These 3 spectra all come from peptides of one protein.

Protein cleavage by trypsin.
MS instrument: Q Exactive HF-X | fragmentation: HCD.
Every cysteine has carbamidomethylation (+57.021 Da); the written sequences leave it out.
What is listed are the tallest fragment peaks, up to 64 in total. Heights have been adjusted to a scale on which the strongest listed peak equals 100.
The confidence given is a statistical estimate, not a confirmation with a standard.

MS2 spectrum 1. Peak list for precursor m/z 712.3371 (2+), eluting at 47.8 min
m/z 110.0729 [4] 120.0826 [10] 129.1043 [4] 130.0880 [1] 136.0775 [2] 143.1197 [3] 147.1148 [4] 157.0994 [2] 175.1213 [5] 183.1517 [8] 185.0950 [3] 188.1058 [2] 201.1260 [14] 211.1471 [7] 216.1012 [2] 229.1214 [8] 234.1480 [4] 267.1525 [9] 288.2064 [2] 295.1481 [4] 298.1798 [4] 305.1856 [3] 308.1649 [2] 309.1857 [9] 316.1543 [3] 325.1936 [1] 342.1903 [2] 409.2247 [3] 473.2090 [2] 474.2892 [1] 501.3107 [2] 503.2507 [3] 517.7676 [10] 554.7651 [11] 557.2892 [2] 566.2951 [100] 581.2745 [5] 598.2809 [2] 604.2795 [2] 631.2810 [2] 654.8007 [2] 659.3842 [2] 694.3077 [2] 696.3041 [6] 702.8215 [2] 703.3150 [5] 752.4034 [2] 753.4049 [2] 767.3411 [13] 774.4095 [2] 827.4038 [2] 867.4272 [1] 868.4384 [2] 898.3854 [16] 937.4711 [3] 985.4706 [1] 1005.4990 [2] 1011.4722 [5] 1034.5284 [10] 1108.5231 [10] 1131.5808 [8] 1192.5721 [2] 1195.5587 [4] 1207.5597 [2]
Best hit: DISPLMADGDAYR (confidence 99%)
Fragment assignments:
ion	m/z
y1	175.1213
y3	409.2247
y5	581.2745
y6	696.3041
y7	767.3411
y8	898.3854
y9	1011.4722
y10	1108.5231
y10++	554.7651
y11	1195.5587
y11++	598.2809
b2	229.1214
b3	316.1543
a2	201.1260
int. ISP	298.1798
int. PLM	342.1903
imm. Y	136.0775

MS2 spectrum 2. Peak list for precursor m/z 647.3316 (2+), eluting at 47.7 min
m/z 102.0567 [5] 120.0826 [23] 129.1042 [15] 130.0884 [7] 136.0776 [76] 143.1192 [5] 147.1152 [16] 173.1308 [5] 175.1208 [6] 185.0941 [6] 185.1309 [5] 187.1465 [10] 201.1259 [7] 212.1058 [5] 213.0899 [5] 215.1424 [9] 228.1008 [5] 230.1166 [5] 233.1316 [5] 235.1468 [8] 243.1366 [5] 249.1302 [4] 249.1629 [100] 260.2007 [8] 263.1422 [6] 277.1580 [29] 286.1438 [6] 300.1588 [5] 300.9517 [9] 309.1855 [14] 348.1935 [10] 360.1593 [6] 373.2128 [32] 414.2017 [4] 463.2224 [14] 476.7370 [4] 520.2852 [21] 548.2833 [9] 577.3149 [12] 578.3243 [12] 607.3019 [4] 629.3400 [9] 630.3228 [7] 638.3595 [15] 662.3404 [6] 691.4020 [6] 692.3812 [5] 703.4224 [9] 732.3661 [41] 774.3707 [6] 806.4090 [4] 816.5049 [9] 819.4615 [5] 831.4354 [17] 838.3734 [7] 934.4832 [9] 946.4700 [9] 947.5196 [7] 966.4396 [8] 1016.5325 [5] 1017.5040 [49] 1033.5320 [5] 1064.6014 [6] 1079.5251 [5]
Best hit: YIADVPDFPEK (confidence 99%)
Fragment assignments:
ion	m/z
y1	147.1152
y3	373.2128
y4	520.2852
y6	732.3661
y7	831.4354
y8	946.4700
y9	1017.5040
b2	277.1580
b3	348.1935
b4	463.2224
b7	774.3707
y1-H2O	129.1042
y1-NH3	130.0884
a2	249.1629
int. PD-CO	185.0941
int. IA	185.1309
int. PD	213.0899
int. ADV	286.1438
int. IAD	300.1588
int. PDF	360.1593
imm. E	102.0567
imm. F	120.0826
imm. Y	136.0776

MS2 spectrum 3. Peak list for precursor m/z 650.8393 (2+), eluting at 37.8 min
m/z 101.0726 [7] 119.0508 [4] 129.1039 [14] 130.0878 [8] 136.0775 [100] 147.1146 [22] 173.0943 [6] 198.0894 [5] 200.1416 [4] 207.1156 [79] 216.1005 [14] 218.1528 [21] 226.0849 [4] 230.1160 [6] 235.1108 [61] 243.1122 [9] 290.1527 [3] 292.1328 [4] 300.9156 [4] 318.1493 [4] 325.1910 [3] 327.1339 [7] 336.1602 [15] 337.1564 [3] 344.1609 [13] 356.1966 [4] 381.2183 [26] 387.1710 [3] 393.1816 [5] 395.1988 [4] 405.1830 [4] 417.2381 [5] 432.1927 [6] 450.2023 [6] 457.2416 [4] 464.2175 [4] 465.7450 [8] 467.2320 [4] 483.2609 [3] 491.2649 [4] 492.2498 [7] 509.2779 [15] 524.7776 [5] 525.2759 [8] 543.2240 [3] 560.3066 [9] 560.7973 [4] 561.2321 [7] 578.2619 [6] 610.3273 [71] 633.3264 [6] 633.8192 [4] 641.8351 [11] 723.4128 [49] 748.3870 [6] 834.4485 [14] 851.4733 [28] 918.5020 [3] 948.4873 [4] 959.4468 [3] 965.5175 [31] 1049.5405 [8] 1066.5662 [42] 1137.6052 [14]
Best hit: YATNQITQYAK (confidence 99%)
Fragment assignments:
ion	m/z
y1	147.1146
y2	218.1528
y3	381.2183
y4	509.2779
y5	610.3273
y6	723.4128
y7	851.4733
y8	965.5175
y8++	483.2609
y9	1066.5662
y10	1137.6052
b2	235.1108
b3	336.1602
b4	450.2023
b5	578.2619
y1-H2O	129.1039
y1-NH3	130.0878
y2-H2O	200.1416
y4-H2O	491.2649
y4-NH3	492.2498
y7-NH3	834.4485
y7-H2O++	417.2381
y8-NH3	948.4873
y9-NH3	1049.5405
y9-H2O++	524.7776
y9-NH3++	525.2759
y10-NH3++	560.7973
b3-H2O	318.1493
b4-H2O	432.1927
b5-NH3	561.2321
a2	207.1156
precursor-H2O++	641.8351
int. AT	173.0943
int. TN-H2O	198.0894
int. TN	216.1005
int. TQ	230.1160
int. NQ	243.1122
int. QY	292.1328
int. TNQ	344.1609
int. NQI	356.1966
int. TQY	393.1816
int. TQYA	464.2175
imm. Q	101.0726
imm. Y	136.0775

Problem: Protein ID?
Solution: Adenine phosphoribosyltransferase (apt, A0AAW9JNY2, Carnobacterium maltaromaticum).

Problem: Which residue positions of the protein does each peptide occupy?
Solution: YIADVPDFPEK (6-16), DISPLMADGDAYR (22-34), YATNQITQYAK (35-45).

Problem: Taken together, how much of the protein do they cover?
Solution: 35/170 residues (21%).